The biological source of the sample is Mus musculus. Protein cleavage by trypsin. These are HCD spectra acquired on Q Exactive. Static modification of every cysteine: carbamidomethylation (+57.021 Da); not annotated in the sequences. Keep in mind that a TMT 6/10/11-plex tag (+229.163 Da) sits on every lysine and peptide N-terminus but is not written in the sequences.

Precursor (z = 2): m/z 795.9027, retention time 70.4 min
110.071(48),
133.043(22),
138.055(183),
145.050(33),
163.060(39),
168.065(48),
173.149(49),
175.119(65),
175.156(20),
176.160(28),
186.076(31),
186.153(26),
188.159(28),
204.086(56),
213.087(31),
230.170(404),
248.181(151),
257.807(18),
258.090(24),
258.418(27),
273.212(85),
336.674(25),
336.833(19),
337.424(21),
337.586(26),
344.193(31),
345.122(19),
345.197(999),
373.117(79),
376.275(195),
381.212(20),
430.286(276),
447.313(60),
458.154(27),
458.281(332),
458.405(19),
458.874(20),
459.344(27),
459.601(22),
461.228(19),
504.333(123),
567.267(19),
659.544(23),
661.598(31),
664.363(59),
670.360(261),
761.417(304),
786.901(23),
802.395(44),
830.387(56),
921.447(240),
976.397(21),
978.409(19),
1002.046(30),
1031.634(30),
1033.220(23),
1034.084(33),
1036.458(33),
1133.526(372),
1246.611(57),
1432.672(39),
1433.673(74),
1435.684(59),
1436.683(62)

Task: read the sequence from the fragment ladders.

Converting the precursor at m/z 795.9027 (2+) to neutral mass gives 1589.791 Da.

y ladder as read from the C-terminus, with water plus a proton (19.018) as the base:
y1 376.275: +357.257 = K(+229.16)
y2 447.313: +71.038 = A
y3 504.333: +57.020 = G
y4 664.363: +160.030 = C(+57.02)
y5 761.417: +97.054 = P
y6 921.447: +160.030 = C(+57.02)
y8 1133.526: +212.079 = maybe D + P; order not shown
y9 1246.611: +113.085 = L/I
From the last y ion to the whole peptide (MH+): 344.19 = D with the terminal +229.16

b ions in order from the N-terminus, measured from a proton (1.007):
b1 345.197: +344.190 = D with the terminal +229.16
b2 458.281: +113.084 = L/I
b4 670.360: +212.079 = maybe D + P; order not shown
b5 830.387: +160.027 = C(+57.02)

Putting the steps together: DL[gap 212.079]CPCGAK. This is not a full sequence. L is written for L/I.

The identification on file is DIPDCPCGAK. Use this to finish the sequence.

Gap 212.079 -> PD (212.080)
The peptide's calculated mass is 1589.795 Da.

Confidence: 99%
Peak assignments:
- imm C(cam), 133.04
- int. PD, 213.09
- intact tag, 230.17
- int. CP, 258.09
- b1, 345.20
- int. PDC, 373.12
- y1, 376.28
- y5^2, 381.21
- a2, 430.29
- y2, 447.31
- b2, 458.28
- y6^2, 461.23
- y3, 504.33
- y8^2, 567.27
- y4, 664.36
- b4, 670.36
- y5, 761.42
- prec-18^2, 786.90
- a5, 802.40
- b5, 830.39
- y6, 921.45
- y8, 1133.53
- y9, 1246.61